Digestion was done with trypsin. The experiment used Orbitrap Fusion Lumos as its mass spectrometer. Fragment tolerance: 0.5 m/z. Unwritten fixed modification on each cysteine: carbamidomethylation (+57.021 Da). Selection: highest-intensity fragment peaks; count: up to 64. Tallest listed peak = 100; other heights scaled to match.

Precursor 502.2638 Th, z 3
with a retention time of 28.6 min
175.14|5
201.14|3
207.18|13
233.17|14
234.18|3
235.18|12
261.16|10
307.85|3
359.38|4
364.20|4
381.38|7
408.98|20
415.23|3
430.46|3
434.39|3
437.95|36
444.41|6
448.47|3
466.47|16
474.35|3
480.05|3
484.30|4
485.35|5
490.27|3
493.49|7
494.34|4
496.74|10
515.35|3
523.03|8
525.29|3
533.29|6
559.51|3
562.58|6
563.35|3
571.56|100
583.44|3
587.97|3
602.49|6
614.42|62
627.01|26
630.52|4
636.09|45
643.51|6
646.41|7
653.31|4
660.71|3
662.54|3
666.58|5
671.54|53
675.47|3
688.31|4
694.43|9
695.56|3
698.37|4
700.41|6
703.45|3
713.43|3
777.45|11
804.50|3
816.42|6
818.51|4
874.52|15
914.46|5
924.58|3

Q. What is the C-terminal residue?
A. Arginine [R].

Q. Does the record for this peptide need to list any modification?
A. Nope.

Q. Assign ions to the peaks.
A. 175.14 -> y(1)+ | 207.18 -> a(2)+ | 235.18 -> b(2)+ | 359.38 -> y(6)++ | 364.20 -> b(3)+ | 408.98 -> y(7)++ | 437.95 -> b(8)++ | 444.41 -> y(3)+ | 466.47 -> y(8)++ | 496.74 -> parent-H2O+++ | 523.03 -> y(9)++ | 559.51 -> y(4)+ | 571.56 -> y(10)++ | 627.01 -> y(11)-H2O++ | 630.52 -> y(5)+ | 636.09 -> y(11)++ | 671.54 -> y(12)++ | 816.42 -> y(7)+

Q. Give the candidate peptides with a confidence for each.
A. {"YAEPIDVSADRIR": 0.99}